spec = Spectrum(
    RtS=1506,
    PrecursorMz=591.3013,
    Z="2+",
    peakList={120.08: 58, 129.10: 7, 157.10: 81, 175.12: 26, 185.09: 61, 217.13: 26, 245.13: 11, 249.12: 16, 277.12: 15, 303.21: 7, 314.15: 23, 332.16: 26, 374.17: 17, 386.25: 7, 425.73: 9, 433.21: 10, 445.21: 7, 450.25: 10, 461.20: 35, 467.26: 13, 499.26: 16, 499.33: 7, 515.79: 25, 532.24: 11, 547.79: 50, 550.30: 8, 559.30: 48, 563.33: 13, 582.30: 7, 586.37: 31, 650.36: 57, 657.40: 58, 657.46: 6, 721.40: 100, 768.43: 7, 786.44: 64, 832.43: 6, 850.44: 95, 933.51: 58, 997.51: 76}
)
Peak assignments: y1 +R = 175.12, y2 +K = 303.21, y3 +M[+15.9949] = 450.25, y4 +I = 563.33, y5 +S = 650.36, y6 +A = 721.40, y7 +E = 850.44, y7(2+) = 425.73, y8 +F = 997.51, y8(2+) = 499.26, y9(2+) +P = 547.79, b2 +SP = 185.09, b3 +F = 332.16, b4 +E = 461.20, b5 +A = 532.24, y3-64 = 386.25, y4-64 = 499.33, y5-64 = 586.37, y6-64 = 657.40, y7-64 = 786.44, y7-18 = 832.43, y8-64 = 933.51, y8-64(2+) = 467.26, y9-64(2+) = 515.79, b3-18 = 314.15, a2 = 157.10, a4 = 433.21, prec-64(2+) = 559.30, prec-18(2+) = 582.30, int PF-28 = 217.13, int PF = 245.13, int FE-28 = 249.12, int FE = 277.12, int PFE = 374.17, int PFEA = 445.21, immonium F = 120.08
ID: SPFEASIM[+15.9949]KR
Match confidence: 0.99
Modified residues: oxidation on M8; Chemical formula: C51H84N14O16S; Matched intensity: 98%; Bond coverage: 9 of 9; Observed mass: 1180.588 Da; Order not shown by the fragments: none

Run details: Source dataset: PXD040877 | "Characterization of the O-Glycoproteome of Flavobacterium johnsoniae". This one is from Flavobacterium johnsoniae UW101. Experimental condition: strain: UW101; extract: SDS-PAGE gel bands, trypsin digest. For digestion, trypsin was used. Measured on Orbitrap Fusion Lumos.